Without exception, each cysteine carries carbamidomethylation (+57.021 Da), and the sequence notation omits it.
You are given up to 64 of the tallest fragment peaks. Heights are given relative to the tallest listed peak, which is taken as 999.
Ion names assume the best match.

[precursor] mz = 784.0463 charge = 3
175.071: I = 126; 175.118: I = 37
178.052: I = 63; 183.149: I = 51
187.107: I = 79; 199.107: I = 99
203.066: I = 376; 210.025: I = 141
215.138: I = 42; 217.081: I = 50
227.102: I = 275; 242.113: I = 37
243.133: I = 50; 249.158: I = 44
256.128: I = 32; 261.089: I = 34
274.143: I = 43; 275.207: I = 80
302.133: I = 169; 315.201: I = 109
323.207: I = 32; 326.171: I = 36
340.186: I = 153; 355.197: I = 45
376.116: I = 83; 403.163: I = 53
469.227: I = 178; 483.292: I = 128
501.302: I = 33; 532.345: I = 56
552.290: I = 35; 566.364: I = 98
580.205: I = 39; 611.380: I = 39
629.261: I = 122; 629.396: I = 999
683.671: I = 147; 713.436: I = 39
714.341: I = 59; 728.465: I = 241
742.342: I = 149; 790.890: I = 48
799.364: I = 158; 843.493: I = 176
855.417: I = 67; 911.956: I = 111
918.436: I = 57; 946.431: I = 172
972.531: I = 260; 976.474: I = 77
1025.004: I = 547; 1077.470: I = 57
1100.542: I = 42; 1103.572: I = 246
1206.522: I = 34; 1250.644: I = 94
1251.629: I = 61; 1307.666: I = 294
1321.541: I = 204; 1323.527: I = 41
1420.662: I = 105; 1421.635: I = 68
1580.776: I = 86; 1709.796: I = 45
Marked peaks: 275.207 = y2 +KK, 532.345 = y5 +GSL, 629.396 = y6 +P, 315.201 = y6 2+, 728.465 = y7 +V, 843.493 = y8 +D, 972.531 = y9 +E, 1103.572 = y10 +M, 552.290 = y10 2+, 1250.644 = y11 +F, 1307.666 = y12 +G, 1580.776 = y14 +CL, 790.890 = y14 2+, 855.417 = y15 2+ +E, 911.956 = y16 2+ +L, 976.474 = y17 2+ +E, 1025.004 = y18 2+ +P, 683.671 = y18 3+, 203.066 = b2 +SD, 302.133 = b3 +V, 611.380 = y6-H2O, 175.071 = a2, 274.143 = a3, 199.107 = internal PE-CO, 215.138 = internal EL-CO, 227.102 = internal PE, 242.113 = internal PGS, 243.133 = internal EL, 261.089 = internal ME, 326.171 = internal VPE, 340.186 = internal PEL, 355.197 = internal PGSL, 376.116 = internal MED, 403.163 = internal LEC, 469.227 = internal PELE, 483.292 = internal PGSLK, 629.261 = internal PELEC, 742.342 = internal PELECL
Match: SDVPELECLGFMEDVPGSLKK, near certain
Formula: C102H164N24O35S2 | Theoretical neutral mass: 2349.1232 Da | Precursor mass error: -2.6 ppm | Share of listed intensity explained: 76% | Residues whose order the peaks leave open: S1-D2, C8-L9, G17-L19

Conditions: Sample: Arabidopsis thaliana. Enzymatic digestion was performed using trypsin.